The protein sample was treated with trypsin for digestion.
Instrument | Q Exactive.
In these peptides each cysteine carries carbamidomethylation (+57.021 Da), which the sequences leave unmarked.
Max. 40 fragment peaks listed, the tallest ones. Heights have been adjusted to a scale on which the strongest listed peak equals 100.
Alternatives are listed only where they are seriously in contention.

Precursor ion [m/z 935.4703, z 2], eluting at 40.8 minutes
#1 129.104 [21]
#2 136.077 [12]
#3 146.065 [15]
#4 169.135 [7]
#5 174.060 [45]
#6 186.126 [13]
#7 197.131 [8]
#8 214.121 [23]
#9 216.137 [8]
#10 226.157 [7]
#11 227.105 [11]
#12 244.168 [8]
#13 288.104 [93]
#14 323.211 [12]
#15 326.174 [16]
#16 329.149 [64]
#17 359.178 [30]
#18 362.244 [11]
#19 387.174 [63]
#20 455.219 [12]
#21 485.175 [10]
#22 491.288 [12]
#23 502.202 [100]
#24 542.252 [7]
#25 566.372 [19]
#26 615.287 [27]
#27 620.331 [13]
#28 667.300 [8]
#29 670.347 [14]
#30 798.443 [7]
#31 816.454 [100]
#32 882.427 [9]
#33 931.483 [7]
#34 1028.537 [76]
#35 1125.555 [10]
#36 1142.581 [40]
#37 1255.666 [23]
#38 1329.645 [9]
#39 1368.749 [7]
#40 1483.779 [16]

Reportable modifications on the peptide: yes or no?
Yes - acetylation on the N-terminus.

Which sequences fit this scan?
1. (ac)-MNVDLLNPDPVEESKK - near certain, 99%

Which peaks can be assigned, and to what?
129.104 [y1-H2O], 146.065 [a1], 169.135 [PV-CO internal], 174.060 [b1], 186.126 [NV-CO internal], 197.131 [PV internal], 214.121 [NV internal], 216.137 [SK internal], 288.104 [b2], 326.174 [PVE internal], 329.149 [NVD internal], 359.178 [a3], 362.244 [y3], 387.174 [b3], 455.219 [PVEE internal], 485.175 [b4-NH3], 491.288 [y4], 502.202 [b4], 542.252 [PVEES internal], 615.287 [b5], 620.331 [y5], 667.300 [PDPVEE internal], 670.347 [PVEESK internal], 798.443 [y7-H2O], 816.454 [y7], 931.483 [y8], 1028.537 [y9], 1125.555 [y10-NH3], 1142.581 [y10], 1255.666 [y11], 1368.749 [y12], 1483.779 [y13]

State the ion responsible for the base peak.
The peak at m/z 502.202 is assigned to b4, which represents the first 4 residues (MNVD), charge 1+.

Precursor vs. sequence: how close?
Computed m/z 935.4668, giving +3.8 ppm error.